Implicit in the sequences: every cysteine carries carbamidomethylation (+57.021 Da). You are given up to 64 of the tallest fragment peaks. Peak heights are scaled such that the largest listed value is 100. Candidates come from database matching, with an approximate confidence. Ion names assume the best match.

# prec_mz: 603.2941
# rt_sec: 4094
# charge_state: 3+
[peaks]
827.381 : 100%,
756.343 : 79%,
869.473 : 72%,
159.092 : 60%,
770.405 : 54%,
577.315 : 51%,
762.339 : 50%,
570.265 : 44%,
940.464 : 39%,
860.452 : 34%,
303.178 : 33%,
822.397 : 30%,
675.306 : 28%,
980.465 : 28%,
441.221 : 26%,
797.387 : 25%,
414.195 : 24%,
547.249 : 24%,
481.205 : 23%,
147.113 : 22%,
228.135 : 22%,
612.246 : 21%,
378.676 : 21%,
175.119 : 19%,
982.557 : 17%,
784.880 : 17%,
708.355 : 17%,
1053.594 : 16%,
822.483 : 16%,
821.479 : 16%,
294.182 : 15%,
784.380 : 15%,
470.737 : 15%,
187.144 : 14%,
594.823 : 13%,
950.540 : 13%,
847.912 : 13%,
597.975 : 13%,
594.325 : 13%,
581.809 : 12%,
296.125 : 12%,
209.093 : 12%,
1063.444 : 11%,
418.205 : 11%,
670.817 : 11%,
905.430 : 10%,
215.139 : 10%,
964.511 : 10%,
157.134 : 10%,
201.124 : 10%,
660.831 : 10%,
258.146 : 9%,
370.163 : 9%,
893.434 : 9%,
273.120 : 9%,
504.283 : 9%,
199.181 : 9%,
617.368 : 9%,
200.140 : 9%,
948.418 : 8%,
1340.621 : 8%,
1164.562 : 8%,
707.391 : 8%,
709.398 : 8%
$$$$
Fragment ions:
175.119 → y1 +R
303.178 → y2 +Q
418.205 → y3 +D
547.249 → y4 +E
675.306 → y5 +Q
762.339 → y6 +S
948.418 → y7 +W
1063.444 → y8 +D
504.283 → b4
617.368 → b5 +L
860.452 → b7 +QD
159.092 → immonium W
Best match: KIFDLQDWSQEDQR
Match confidence: secure, 99%
Elemental formula: C79H118N22O27 | Calculated monoisotopic mass: 1806.8537 Da | Observed mass: 1806.860 Da | Order taken from the database: K1-D4

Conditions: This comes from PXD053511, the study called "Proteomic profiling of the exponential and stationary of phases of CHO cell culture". Taxon: Cricetulus griseus. The sample: strain: CHO-K1GS (non-antibody producing); material: cell pellet; medium: CD FortiCHO with 4 mM L-glutamine; treatment: cycloheximide before harvest; dose: 100 µg/ml for 5 min; time: 96 h (exponential phase). Digestion enzyme: trypsin. Spectra from Orbitrap Eclipse, fragmentation method HCD.